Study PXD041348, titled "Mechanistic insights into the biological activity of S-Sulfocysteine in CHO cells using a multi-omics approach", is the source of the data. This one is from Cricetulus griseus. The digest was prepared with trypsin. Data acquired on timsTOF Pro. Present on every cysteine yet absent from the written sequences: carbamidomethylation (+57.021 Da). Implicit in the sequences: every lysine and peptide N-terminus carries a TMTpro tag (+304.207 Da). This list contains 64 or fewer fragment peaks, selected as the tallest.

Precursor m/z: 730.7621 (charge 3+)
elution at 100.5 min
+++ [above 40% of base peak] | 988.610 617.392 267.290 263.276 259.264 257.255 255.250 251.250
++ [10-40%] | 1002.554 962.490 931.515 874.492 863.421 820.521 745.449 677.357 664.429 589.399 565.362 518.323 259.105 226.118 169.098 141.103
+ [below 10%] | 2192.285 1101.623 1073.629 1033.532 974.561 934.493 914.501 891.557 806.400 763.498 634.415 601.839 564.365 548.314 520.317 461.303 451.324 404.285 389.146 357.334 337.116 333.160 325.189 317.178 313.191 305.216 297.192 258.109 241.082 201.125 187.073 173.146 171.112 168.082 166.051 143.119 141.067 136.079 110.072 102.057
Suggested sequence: VGGVQEGAVTPAGVVNK
Probability correct: 0.99
Chemical formula: C84[13C]14H166N22[15N]4O29
Monoisotopic mass: 2189.2665 Da
Mass error: -0.9 ppm
Cleavages seen: 16 of 16
From protein: 7-dehydrocholesterol reductase (Dhcr7, A0A9J7JLT9)
Taxon: Cricetulus griseus
Order not shown by the fragments: none
Peaks accounted for: internal-PAG at 226.118, internal-EGA at 258.109, intact tag at 305.216, internal-PAGV at 325.189, b1 at 404.285, y1 at 451.324, b2 at 461.303, b3 at 518.323, y2 at 565.362, a4 at 589.399, b4 at 617.392, y3 at 664.429, b5 at 745.449, y4 at 763.498, y5 at 820.521, b6 at 874.492, y6 at 891.557, b7 at 931.515, a8 at 974.561, y7 at 988.610, b8 at 1002.554, a9 at 1073.629, b9 at 1101.623